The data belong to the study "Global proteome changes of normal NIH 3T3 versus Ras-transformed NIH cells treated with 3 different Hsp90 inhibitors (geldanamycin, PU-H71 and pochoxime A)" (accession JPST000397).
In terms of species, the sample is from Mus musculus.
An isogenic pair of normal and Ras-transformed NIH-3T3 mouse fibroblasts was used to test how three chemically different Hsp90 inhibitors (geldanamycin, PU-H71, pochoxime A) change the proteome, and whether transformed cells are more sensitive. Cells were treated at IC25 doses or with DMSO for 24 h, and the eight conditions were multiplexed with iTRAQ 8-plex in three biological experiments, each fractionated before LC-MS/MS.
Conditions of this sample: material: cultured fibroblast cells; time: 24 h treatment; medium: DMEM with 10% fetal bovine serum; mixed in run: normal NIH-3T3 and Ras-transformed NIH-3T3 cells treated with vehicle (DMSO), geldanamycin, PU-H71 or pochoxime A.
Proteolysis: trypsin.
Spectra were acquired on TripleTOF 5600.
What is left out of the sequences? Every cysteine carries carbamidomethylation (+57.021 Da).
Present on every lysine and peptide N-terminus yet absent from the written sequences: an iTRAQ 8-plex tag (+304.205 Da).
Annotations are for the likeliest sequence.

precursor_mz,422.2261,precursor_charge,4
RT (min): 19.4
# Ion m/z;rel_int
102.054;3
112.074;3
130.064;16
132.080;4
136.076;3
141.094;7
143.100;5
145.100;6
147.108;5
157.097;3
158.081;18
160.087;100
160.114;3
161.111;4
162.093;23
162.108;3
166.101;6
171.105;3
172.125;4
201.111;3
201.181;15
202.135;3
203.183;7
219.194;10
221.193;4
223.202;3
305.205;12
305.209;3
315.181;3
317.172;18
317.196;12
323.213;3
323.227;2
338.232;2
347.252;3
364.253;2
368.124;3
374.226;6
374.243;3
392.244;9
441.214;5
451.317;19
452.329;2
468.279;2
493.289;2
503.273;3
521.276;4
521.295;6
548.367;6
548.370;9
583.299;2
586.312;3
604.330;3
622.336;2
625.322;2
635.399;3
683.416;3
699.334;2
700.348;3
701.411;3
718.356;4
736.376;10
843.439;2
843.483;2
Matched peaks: 451.32 y(1), 548.37 y(2), 635.40 y(3), 392.24 b(1), 622.34 b(3), 736.38 b(4), 503.27 b(2)-H2O, 364.25 a(1), 493.29 a(2), 102.05 E immonium
Best candidate: SETNWESPK
Match confidence: 99%
Modifications: only the fixed ones
Theoretical neutral mass: 1684.8882 Da
Cleavages seen: 6 of 8
Source protein: Protein LYRIC (Mtdh, Q80WJ7)
Location: 559-567
Observed mass: 1684.875 Da
Order taken from the database: E2-T3, W5-E6